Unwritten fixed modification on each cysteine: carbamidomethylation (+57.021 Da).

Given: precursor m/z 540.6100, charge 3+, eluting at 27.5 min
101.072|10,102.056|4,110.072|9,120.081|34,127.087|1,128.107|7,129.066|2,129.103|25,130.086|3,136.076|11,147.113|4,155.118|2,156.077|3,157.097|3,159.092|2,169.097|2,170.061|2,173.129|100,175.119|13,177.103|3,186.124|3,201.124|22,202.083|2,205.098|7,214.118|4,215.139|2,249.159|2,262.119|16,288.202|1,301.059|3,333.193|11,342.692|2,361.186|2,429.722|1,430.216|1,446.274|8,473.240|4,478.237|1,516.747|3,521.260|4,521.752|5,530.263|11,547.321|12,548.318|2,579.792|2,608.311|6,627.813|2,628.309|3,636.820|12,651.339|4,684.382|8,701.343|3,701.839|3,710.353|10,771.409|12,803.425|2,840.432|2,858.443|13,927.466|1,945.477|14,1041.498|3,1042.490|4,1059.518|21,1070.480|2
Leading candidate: TVFGGVNSSSHTGTLR
Estimated probability: 99%
Modified residues: none
Elemental formula: C68H110N22O24
Calculated mass: 1618.8063 Da
Cleavages seen: 13 of 15
Order not shown by the fragments: T1-V2, G13-T14
Explained peaks:
y1	175.119
y2	288.202
y4	446.274
y5	547.321
y6	684.382
y6²⁺	342.692
y7	771.409
y8	858.443
y8²⁺	429.722
y9	945.477
y9²⁺	473.240
y10	1059.518
y10²⁺	530.263
y11²⁺	579.792
y12²⁺	608.311
y13²⁺	636.820
y14²⁺	710.353
b2	201.124
y3-H2O²⁺	186.124
y8-H2O	840.432
y9-H2O	927.466
y10-H2O	1041.498
y10-NH3	1042.490
y10-H2O²⁺	521.260
y10-NH3²⁺	521.752
y13-H2O²⁺	627.813
y13-NH3²⁺	628.309
y14-H2O²⁺	701.343
y14-NH3²⁺	701.839
a2	173.129
GV-CO internal	129.103
GV internal	157.097
FG-CO internal	177.103
NS internal	202.083
FG internal	205.098
VN internal	214.118
TL internal	215.139
FGG internal	262.119
VFGG internal	361.186
Imm-H	110.072
Imm-F	120.081

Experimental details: In terms of species, the sample is from Homo sapiens. Experimental condition: material: peripheral blood mononuclear cells; treatment: inflammatory stimulation plus dexamethasone; extract: nuclear proteins; method: Q Exactive LC-MS/MS. Fragmentation: HCD.